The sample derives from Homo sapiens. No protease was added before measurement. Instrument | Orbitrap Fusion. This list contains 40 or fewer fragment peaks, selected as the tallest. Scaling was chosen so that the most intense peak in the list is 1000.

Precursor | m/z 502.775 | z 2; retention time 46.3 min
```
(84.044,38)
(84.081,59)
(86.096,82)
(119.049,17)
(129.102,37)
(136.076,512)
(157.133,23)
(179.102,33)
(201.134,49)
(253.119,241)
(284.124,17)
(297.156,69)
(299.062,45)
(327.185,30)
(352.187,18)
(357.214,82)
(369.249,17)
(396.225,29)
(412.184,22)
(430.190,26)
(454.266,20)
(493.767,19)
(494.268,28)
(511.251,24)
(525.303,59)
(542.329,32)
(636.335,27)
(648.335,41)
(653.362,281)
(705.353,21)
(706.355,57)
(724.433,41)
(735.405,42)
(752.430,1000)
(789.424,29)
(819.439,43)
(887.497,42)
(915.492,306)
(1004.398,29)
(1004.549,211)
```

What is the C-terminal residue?
A = alanine.

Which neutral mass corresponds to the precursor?
From (m/z − 1.00728) × 2 we get 1003.535 Da.

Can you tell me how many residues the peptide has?
It has 9 residues.

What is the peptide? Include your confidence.
1) KLDPAQVYA: 99%

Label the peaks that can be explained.
253.119 [y2], 352.187 [y3], 648.335 [y6], 357.214 [b3], 454.266 [b4], 525.303 [b5], 653.362 [b6], 327.185 [b6 2+], 752.430 [b7], 915.492 [b8], 636.335 [b6-NH3], 735.405 [b7-NH3], 724.433 [a7], 887.497 [a8], 493.767 [p-H2O 2+], 284.124 [int DPA], 297.156 [int PAQ], 396.225 [int PAQV], 412.184 [int DPAQ], 84.044 [immonium Q-NH3], 84.081 [immonium K-NH3], 86.096 [immonium L/I], 136.076 [immonium Y]

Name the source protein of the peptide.
Transmembrane protein 222 (TMEM222, Q9H0R3), residues 107 to 115.